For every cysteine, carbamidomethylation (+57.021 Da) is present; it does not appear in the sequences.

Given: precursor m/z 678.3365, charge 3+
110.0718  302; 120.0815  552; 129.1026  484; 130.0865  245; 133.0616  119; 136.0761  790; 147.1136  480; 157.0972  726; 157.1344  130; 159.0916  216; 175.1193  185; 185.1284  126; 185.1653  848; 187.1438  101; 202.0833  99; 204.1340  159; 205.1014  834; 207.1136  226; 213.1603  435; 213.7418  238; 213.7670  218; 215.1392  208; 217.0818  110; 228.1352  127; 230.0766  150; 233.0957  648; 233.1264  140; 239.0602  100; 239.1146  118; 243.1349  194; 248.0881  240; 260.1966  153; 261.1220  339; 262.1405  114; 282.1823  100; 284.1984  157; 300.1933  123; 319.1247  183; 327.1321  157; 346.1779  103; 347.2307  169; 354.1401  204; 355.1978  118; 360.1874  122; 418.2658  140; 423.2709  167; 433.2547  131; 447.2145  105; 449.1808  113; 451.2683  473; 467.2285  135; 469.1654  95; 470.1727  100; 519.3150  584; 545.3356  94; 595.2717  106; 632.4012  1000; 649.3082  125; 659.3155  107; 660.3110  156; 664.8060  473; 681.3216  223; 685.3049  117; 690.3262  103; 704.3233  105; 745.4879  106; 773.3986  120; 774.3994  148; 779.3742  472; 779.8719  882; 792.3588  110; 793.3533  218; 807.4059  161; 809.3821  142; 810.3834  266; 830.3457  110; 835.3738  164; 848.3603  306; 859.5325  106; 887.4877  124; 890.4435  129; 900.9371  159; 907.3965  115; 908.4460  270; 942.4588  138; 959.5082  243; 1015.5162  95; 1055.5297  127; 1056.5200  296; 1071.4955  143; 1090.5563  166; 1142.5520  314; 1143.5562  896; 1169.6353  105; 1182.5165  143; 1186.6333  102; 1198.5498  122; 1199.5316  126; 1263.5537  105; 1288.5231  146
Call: YW[Dioxidation]THDLPNDNIITASLK
Assignment confidence: 80%
Ion assignments:
- y1 +K, 147.1136
- y2 +L, 260.1966
- y3 +S, 347.2307
- y4 +A, 418.2658
- y5 +T, 519.3150
- y6 +I, 632.4012
- y7 +I, 745.4879
- y8 +N, 859.5325
- b6, 848.3603
- b10, 1288.5231
- y1-H2O, 129.1026
- y1-NH3, 130.0865
- b6-H2O, 830.3457
- b14-NH3²⁺, 835.3738
- a2, 354.1401
- int. PND, 327.1321
- int. THDL, 467.2285
- immonium H, 110.0718
- immonium Y, 136.0761
- immonium W, 159.0916

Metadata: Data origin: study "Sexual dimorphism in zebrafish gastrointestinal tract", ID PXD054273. The sample is from Danio rerio. The sample: material: gastrointestinal tract. The protease here was trypsin. Precursors were fragmented using HCD; instrument: Q Exactive HF.